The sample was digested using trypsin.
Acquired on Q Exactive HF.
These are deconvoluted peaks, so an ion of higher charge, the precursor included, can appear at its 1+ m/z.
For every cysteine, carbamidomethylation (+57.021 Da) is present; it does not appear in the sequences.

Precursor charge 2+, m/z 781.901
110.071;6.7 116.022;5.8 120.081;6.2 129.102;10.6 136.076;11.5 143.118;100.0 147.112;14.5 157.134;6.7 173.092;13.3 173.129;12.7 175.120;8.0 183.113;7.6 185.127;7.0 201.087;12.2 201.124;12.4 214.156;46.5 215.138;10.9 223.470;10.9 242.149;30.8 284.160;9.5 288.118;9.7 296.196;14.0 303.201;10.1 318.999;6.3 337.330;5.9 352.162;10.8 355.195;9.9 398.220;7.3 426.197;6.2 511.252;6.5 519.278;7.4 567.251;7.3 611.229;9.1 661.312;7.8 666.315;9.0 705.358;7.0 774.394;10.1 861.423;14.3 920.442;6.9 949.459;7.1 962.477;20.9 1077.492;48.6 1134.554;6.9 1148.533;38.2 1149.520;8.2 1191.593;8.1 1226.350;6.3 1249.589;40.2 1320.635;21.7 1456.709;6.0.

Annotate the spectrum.
147.112 y1 +K; 303.201 y3 +GV; 661.312 y6 +QDD; 774.394 y7 +L; 861.423 y8 +S; 962.477 y9 +T; 1077.492 y10 +D; 1148.533 y11 +A; 1249.589 y12 +T; 201.124 b2 +LS; 129.102 y1-H2O; 183.113 b2-H2O; 296.196 b3-H2O; 173.129 a2; 288.118 int TAD

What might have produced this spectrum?
  LSLTADTSLQDDGVK	near certain, 99%